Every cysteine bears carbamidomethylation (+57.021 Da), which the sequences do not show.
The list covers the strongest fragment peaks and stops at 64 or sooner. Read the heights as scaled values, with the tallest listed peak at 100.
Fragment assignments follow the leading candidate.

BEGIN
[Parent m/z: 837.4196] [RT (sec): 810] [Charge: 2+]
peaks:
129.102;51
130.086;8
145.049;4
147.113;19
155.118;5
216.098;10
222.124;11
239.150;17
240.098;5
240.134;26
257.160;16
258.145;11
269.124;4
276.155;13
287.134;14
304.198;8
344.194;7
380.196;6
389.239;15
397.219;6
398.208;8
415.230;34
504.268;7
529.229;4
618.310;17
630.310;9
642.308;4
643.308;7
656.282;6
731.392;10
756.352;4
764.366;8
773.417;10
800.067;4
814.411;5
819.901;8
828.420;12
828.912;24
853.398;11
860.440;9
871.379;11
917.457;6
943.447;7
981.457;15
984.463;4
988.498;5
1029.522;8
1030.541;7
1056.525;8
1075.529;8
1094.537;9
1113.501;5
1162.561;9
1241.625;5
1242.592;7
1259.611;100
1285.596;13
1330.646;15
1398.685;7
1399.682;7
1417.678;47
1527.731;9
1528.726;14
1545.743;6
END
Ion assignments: 147.113 y1, 276.155 y2, 389.239 y3, 504.268 y4, 618.310 y5, 731.392 y6, 860.440 y7, 988.498 y8, 1075.529 y9, 1162.561 y10, 1259.611 y11, 630.310 y11++, 1330.646 y12, 1417.678 y13, 1545.743 y14, 257.160 b2, 344.194 b3, 415.230 b4, 814.411 b8, 943.447 b9, 1056.525 b10, 1285.596 b12, 643.308 b12++, 1398.685 b13, 1527.731 b14, 764.366 b14++, 129.102 y1-H2O, 130.086 y1-NH3, 258.145 y2-H2O, 1242.592 y11-NH3, 1399.682 y13-H2O, 1528.726 y14-NH3, 239.150 b2-H2O, 240.134 b2-NH3, 397.219 b4-H2O, 398.208 b4-NH3, 828.420 prec-H2O++, 828.912 prec-NH3++, 216.098 internal QS, 269.124 internal QSA-H2O, 287.134 internal QSA, 529.229 internal PSSQE, 642.308 internal PSSQEI
Plausible peptides:
1. KQSAPSSQEINDLEK (confidence 0.99)
PTMs: none; Theoretical neutral mass: 1672.8268 Da; Intensity explained: 81%; Cleavages seen: 14 of 14; Observed mass: 1672.825 Da; Residues whose order the peaks leave open: none

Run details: The digest was prepared with trypsin. The experiment used HCD for fragmentation.